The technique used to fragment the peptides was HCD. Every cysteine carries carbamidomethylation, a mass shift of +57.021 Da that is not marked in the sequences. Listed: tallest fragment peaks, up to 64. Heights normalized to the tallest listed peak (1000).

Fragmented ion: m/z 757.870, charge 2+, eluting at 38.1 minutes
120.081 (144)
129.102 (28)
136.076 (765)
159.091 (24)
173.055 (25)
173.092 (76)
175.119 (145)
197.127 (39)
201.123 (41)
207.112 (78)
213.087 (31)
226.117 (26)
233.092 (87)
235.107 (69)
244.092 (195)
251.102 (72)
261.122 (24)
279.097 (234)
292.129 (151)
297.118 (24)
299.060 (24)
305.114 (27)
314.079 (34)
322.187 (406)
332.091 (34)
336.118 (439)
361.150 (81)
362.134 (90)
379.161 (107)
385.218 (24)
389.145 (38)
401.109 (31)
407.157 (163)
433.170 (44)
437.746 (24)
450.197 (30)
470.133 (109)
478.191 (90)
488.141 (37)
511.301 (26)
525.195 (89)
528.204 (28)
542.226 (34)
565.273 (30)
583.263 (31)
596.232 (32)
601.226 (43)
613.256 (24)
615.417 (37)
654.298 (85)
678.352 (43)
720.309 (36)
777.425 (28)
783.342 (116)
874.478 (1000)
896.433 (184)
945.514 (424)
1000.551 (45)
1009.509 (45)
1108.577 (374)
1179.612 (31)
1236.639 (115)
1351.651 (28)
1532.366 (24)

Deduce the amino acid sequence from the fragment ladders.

Since the precursor at m/z 757.870 has charge 2+, its neutral mass is 1513.725 Da.

Here is the y series, read from the C-terminus and starting from water plus a proton (19.018):
y1 175.119: +156.101 = R
y2 322.187: +147.068 = F
y4 565.273: +243.086 = a gap that could be D + Q, or E + N, or G + W
y5 678.352: +113.079 = L/I
y6 777.425: +99.073 = V
y7 874.478: +97.053 = P
y8 945.514: +71.036 = A
y9 1108.577: +163.063 = Y
y10 1179.612: +71.035 = A
y11 1236.639: +57.027 = G
y12 1351.651: +115.012 = D
MH+ minus the last y ion: 163.08 = Y

b-ion series, N-terminus onward, starting at 1.007 (a proton):
b2 279.097: +278.090 = a gap that could be D + Y, or F + M, or M + M(+15.99)
b3 336.118: +57.021 = G
b4 407.157: +71.039 = A

What the steps support is YDGAYAPVL<gap 243.086>FR; they leave the rest open. Read L as L or I.

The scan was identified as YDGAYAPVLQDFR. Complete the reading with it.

243.086 Da is QD, whose residues add up to 243.086.
Its calculated mass is 1513.720 Da, and the precursor gives 1513.725.

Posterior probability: 0.99
Fragment assignments: 175.12: y1+, 322.19: y2+, 565.27: y4+, 678.35: y5+, 777.43: y6+, 874.48: y7+, 437.75: y7++, 945.51: y8+, 1108.58: y9+, 1179.61: y10+, 1236.64: y11+, 1351.65: y12+, 279.10: b2+, 336.12: b3+, 407.16: b4+, 389.15: b4-H2O+, 251.10: a2+, 379.16: a4+, 173.06: DG internal, 197.13: PV internal, 207.11: AY-CO internal, 235.11: AY internal, 244.09: QD internal, 292.13: GAY internal, 120.08: imm(F), 136.08: imm(Y)